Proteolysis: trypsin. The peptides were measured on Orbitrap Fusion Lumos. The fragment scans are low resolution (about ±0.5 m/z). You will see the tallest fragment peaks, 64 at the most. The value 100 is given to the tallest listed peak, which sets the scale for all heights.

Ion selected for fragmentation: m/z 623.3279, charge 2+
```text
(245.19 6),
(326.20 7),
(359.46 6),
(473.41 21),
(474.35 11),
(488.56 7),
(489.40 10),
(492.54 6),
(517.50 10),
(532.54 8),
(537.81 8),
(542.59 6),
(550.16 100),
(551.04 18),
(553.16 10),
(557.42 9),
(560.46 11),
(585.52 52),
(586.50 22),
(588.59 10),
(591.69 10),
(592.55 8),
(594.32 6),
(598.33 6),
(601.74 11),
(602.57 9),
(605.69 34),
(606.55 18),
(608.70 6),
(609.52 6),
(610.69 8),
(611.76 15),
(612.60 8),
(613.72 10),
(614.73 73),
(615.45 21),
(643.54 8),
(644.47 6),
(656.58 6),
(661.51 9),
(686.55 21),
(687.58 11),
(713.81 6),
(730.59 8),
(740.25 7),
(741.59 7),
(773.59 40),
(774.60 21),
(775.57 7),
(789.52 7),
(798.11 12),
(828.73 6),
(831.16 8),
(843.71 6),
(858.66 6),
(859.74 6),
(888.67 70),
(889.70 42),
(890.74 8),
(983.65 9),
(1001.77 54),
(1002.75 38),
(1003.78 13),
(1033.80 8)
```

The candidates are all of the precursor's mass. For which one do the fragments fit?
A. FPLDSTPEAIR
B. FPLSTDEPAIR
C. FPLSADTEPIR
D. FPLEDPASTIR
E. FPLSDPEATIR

Candidate A.

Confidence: 99%
Identified fragments: {"y(10)++": 550.16, "precursor-H2O++": 614.73, "y(8)+": 888.67, "y(9)+": 1001.77, "y(5)+": 585.52, "y(8)+ 13C": 889.70, "y(7)+": 773.59, "y(9)+ 13C": 1002.75, "y(5)+ 13C": 586.50, "y(7)+ 13C": 774.60, "y(6)+": 686.55, "b(4)+": 473.41, "b(5)+": 560.46, "y(6)+ 13C": 687.58, "y(9)-H2O+": 983.65, "b(6)+": 661.51, "b(6)-H2O+": 643.54, "a(7)+": 730.59, "y(4)+": 488.56, "y(3)+": 359.46, "b(2)+": 245.19}